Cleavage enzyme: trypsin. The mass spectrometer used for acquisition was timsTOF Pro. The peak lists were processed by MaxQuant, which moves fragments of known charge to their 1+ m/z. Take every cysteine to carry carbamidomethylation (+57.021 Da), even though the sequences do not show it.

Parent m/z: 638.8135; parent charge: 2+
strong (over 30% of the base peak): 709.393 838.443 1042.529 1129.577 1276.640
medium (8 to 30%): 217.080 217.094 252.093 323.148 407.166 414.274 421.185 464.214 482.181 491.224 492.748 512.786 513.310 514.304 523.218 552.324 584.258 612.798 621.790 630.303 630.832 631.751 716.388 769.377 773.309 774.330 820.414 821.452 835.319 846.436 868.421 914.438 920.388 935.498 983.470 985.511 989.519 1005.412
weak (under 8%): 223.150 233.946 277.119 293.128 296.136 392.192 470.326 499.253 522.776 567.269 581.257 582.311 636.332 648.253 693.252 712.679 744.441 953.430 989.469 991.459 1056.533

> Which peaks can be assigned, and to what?
414.27 = y(4); 709.39 = y(7) +ASH; 838.44 = y(8) +E; 985.51 = y(9) +F; 1042.53 = y(10) +G; 1129.58 = y(11) +S; 920.39 = b(9); 217.09 = b(2)-H2O; 421.19 = b(4)-H2O; 630.30 = precursor-NH3++; 1276.64 = precursor; 296.14 = internal-ASH

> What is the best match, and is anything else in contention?
FSGFEASHGPIK
Conf.: 0.99

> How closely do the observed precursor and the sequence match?
The calculated m/z comes out at 638.8197, for an error of -9.7 ppm.

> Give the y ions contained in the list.
y4, y7, y8, y9, y10 and y11.